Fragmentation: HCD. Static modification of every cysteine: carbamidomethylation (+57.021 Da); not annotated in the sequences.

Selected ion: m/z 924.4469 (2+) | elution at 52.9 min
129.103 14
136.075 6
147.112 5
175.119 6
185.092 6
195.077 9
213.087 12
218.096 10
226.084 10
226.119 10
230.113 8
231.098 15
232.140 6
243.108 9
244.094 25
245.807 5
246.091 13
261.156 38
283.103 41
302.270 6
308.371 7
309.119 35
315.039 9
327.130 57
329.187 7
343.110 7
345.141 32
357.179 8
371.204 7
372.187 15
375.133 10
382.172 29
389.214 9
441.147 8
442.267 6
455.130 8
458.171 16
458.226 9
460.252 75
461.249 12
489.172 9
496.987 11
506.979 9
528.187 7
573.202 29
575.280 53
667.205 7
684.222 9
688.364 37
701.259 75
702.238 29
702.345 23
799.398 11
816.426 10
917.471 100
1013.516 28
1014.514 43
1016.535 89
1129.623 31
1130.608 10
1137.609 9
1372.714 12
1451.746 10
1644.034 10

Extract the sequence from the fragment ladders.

Precursor m/z 924.4469 at 2+ works out to 1846.879 Da neutral mass.

y-ion ladder, read starting at the C-terminus, from H2O plus a proton (19.018):
y1 147.112: +128.094 = K
y2 261.156: +114.044 = N
y3 389.214: +128.058 = Q
y4 460.252: +71.038 = A
y5 575.280: +115.028 = D
y6 688.364: +113.084 = L/I
y7 816.426: +128.062 = Q
y8 917.471: +101.045 = T
y9 1016.535: +99.064 = V
y10 1129.623: +113.088 = L/I
y12 1372.714: +243.091 = tentatively D + Q, or E + N, or G + W, order unknown
The whole peptide (MH+) lies 475.17 above the last y ion, matching an open gap

Stepping through the b ions from the N-terminus, beginning from a proton (1.007):
b2 231.098: +230.091 = tentatively E + T, or M + V, order unknown
b3 345.141: +114.043 = N

Between the cleavages of b 345.141 and y 1372.714, by the precursor mass: 131.04 = M

Together the steps give [230.091 Da]NM[243.091 Da]LVTQLDAQNK, with each open stretch written as its mass. L is written for L/I.

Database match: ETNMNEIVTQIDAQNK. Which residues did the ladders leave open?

- ET: calculated 230.090, observed 230.091
- NE: calculated 243.086, observed 243.091
The whole peptide comes to 1846.873 Da, against 1846.879 measured.

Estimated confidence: 0.99
Marked peaks: 917.471 [y8], 1016.535 [y9], 460.252 [y4], 701.259 [b6-H2O], 327.130 [b3-H2O], 575.280 [y5], 261.156 [y2], 688.364 [y6], 345.141 [b3], 1129.623 [y10], 702.238 [b6-NH3], 573.202 [b5-NH3], 244.094 [int. NE], 458.171 [b4-H2O], 372.187 [y3-NH3], 231.098 [b2], 129.103 [y1-H2O], 246.091 [int. NM], 213.087 [b2-H2O], 1372.714 [y12], 799.398 [y7-NH3], 816.426 [y7], 218.096 [int. NM-CO], 375.133 [int. MNE], 226.084 [int. NE-H2O], 243.108 [int. QN], 389.214 [y3], 458.226 [int. TQID], 230.113 [int. TQ], 357.179 [int. NEI], 371.204 [y3-H2O], 442.267 [int. IVTQ], 147.112 [y1]